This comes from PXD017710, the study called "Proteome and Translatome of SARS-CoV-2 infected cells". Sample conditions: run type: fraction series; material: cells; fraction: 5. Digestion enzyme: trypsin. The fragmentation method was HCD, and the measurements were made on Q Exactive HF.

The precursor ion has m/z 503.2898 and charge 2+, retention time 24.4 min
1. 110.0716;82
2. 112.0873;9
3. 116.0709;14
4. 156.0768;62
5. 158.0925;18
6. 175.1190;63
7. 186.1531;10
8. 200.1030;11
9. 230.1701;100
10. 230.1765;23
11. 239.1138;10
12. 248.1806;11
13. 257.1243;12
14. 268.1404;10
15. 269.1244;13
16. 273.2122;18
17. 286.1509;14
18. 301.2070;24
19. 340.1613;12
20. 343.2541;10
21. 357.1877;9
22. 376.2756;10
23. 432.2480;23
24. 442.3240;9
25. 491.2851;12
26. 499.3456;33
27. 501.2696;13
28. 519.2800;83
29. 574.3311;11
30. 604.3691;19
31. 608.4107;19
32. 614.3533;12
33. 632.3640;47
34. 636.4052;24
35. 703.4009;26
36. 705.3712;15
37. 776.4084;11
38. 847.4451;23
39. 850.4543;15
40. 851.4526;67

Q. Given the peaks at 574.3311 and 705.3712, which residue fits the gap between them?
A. gap=131.0401; residue=methionine (M); residue mass=131.0405

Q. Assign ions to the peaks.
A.
mz,ion
175.1190,y1 +R
574.3311,y5
705.3712,y6 +M
301.2070,b1 +(+229.16)-A
432.2480,b2 +M
519.2800,b3 +S
632.3640,b4 +I
703.4009,b5 +A
158.0925,y1-17
286.1509,y2-17
357.1877,y3-17
501.2696,b3-18
614.3533,b4-18
273.2122,a1
491.2851,a3
604.3691,a4
112.0873,imm. R-17
230.1701,intact tag

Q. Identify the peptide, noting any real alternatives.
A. (+229.16)-AMSIAQR
Certainty: 0.99

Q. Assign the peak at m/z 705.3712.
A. That peak, m/z 705.3712, is y6: the last 6 residues (MSIAQR), charge 1+.

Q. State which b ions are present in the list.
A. b1, b2, b3, b4 and b5.

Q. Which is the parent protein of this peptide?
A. Condensin complex subunit 3 (NCAPG, Q9BPX3), residues 240 to 246.

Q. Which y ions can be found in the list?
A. y1, y5 and y6.